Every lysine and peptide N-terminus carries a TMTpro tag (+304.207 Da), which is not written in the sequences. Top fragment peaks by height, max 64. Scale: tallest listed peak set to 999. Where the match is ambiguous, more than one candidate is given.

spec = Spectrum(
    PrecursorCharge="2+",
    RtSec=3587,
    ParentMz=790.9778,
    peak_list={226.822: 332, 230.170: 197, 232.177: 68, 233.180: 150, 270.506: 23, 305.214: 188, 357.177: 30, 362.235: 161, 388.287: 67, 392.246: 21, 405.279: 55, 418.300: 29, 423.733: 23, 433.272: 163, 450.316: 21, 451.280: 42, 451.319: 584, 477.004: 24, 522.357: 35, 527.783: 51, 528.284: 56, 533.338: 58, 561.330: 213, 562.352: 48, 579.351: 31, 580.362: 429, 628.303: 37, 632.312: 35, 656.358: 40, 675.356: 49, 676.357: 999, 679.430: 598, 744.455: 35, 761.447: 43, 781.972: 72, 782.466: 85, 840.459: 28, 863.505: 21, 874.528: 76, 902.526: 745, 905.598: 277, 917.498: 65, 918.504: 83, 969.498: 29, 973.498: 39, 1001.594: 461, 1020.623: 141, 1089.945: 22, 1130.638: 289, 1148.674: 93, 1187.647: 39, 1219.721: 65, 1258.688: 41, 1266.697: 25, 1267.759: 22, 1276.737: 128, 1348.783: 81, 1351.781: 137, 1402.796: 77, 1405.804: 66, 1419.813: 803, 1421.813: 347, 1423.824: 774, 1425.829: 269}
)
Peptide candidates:
1. GAQDIIVEK - toss-up
2. GAQDILVEK - toss-up
Leucine and isoleucine cannot be told apart here.
Fragment assignments for the first candidate: 305.214: cleaved tag, 357.177: internal QDI, 362.235: b1, 405.279: a2, 433.272: b2, 451.319: y1, 533.338: a3, 561.330: b3, 562.352: y2-H2O, 580.362: y2, 676.357: b4, 679.430: y3, 781.972: precursor-H2O++, 782.466: precursor-NH3++, 874.528: a6, 902.526: b6, 905.598: y5, 1001.594: b7, 1020.623: y6, 1130.638: b8, 1148.674: y7, 1219.721: y8

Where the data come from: In terms of species, the sample is from Bdellovibrio bacteriovorus HD100. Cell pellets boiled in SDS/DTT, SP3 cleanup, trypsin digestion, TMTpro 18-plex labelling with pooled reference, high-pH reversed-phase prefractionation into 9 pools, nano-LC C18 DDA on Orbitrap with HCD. Sample conditions: strain: HD100 and K-12 MG1655; material: cell pellet; genotype: wild type; medium: Ca/HEPES buffer. Cleaved with trypsin. Acquisition was done on Orbitrap Fusion Lumos.